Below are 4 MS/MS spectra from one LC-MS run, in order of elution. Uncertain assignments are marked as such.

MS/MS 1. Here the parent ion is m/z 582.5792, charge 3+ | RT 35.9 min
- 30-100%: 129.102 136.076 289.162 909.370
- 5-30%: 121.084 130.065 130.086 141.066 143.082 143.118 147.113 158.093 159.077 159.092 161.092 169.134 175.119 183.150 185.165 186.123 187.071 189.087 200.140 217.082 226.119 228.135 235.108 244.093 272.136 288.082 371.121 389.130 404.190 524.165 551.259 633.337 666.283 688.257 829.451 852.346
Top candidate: STN(+0.98)GDTFLGGEDFDNR
Conf.: 90%
Mods: deamidation on N3
Chemical formula: C72H104N20O31
Calculated mass: 1744.7176 Da
Intensity explained: 52%
Measured neutral mass: 1744.716 Da
Order taken from the database: S1-T2, N3-L8, G10-E11
Explained peaks: 289.162 -> y2+ | 909.370 -> y8+ | 666.283 -> y5+ | 175.119 -> y1+ | 551.259 -> y4+ | 272.136 -> y2-NH3+ | 161.092 -> a2+ | 404.190 -> y3+ | 187.071 -> internal GE | 389.130 -> internal TN(+0.98)GD | 288.082 -> internal N(+0.98)GD | 159.077 -> internal GE-CO | 189.087 -> b2+ | 228.135 -> internal LGG | 852.346 -> y7+ | 158.093 -> y1-NH3+ | 217.082 -> internal TN(+0.98) | 244.093 -> internal GGE

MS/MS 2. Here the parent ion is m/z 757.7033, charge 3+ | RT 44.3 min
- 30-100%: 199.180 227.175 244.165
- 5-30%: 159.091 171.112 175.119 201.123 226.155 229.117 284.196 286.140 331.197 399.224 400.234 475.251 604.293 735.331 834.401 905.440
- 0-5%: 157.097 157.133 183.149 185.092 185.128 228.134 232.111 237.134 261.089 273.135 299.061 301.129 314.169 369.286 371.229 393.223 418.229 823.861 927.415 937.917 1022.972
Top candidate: none found
Measured neutral mass: 2270.088 Da

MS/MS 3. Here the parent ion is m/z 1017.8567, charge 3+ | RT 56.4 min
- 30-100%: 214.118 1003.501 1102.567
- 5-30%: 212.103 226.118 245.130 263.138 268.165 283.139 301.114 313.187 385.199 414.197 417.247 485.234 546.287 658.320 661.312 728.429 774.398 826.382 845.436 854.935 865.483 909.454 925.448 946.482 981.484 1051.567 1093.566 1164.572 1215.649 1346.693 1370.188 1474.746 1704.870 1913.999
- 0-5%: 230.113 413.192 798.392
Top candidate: VNVN(+0.98)GGAIAMGHPLGATGAMLLGTALDELER via the M+2 peak
Conf.: 85%
Other candidates: other 15%
Mods: deamidation on N4
Chemical formula: C130H217N37O43S2
Calculated mass: 3048.5372 Da
Intensity explained: 59%
Measured neutral mass: 3050.548 Da (M+2 peak)
Order taken from the database: V1-N2, N4-G5, G6-L22, L29-R31
Explained peaks: 214.118 -> b2+ | 1003.501 -> y9+ | 546.287 -> y4+ | 661.312 -> y5+ | 946.482 -> y8+ | 774.398 -> y6+ | 845.436 -> y7+ | 301.114 -> internal N(+0.98)GGA | 313.187 -> b3+ | 268.165 -> internal PLG | 417.247 -> y3+ | 212.103 -> internal GAT-H2O | 658.320 -> b14-NH3++ | 245.130 -> internal ML | 485.234 -> b5+ | 230.113 -> internal GAT

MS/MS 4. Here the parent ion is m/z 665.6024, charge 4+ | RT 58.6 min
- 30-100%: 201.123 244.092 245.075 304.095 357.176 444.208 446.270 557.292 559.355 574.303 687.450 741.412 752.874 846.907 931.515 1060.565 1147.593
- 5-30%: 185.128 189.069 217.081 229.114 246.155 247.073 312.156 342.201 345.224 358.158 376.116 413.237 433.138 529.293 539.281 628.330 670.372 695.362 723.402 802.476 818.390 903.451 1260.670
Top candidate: SLQDIIAILGMDELSEEDKLVVAR via the M+2 peak
Conf.: 90%
Mods: none
Chemical formula: C115H197N29O40S
Calculated mass: 2656.3993 Da
Intensity explained: 36%
Measured neutral mass: 2658.380 Da (M+2 peak)
Order taken from the database: S1-L2, Q3-D4, I8-V21, A23-R24
Explained peaks: 201.123 -> b2+ | 741.412 -> b7+ | 304.095 -> internal GMD | 444.208 -> b4+ | 357.176 -> internal LQD | 557.292 -> b5+ | 345.224 -> y3+ | 342.201 -> internal DII | 246.155 -> y2+ | 723.402 -> b7-H2O+ | 433.138 -> internal GMDE | 529.293 -> a5+ | 376.116 -> internal MDE | 539.281 -> b5-H2O+ | 413.237 -> internal DIIA | 358.158 -> internal DEL | 670.372 -> b6+ | 312.156 -> b3-NH3+

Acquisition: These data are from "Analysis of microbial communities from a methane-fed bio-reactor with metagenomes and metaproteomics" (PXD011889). Digestion enzyme: trypsin. Acquired on Q Exactive Plus with HCD.